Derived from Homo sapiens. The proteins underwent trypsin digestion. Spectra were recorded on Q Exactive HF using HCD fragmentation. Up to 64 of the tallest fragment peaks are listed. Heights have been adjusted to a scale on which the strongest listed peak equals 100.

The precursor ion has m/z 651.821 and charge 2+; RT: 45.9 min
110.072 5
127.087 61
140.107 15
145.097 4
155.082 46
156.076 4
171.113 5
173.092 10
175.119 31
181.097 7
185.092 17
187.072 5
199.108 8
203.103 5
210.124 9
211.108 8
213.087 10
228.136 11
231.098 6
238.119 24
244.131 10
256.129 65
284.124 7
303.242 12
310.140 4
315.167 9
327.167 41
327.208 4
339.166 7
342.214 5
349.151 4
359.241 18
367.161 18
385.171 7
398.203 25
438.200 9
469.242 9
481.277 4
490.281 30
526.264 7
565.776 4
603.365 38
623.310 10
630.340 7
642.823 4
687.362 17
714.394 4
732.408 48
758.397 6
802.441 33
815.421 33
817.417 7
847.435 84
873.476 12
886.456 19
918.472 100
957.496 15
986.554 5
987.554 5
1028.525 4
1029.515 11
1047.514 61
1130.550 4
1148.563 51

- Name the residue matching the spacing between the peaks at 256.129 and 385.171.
  The spacing comes out at 129.042. That corresponds to glutamate (E), residue mass 129.043.

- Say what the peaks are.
  175.12,y1 +R
359.24,y2 +K(prop)
490.28,y3 +M
603.37,y4 +L
732.41,y5 +E
847.44,y6 +D
918.47,y7 +A
1047.51,y8 +E
1148.56,y9 +T
623.31,y10^2 +P
155.08,b2 +GP
256.13,b3 +T
385.17,b4 +E
342.21,y2-NH3
714.39,y5-H2O
1130.55,y9-H2O
565.78,y9-H2O^2
238.12,b3-H2O
367.16,b4-H2O
438.20,b5-H2O
127.09,a2
228.14,a3
642.82,p-H2O^2
171.11,PT-CO internal
181.10,PT-H2O internal
187.07,AD internal
199.11,PT internal
203.10,TE-CO internal
213.09,TE-H2O internal
231.10,TE internal

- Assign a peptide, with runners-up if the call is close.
  GPTEADELMK(prop)R [0.90]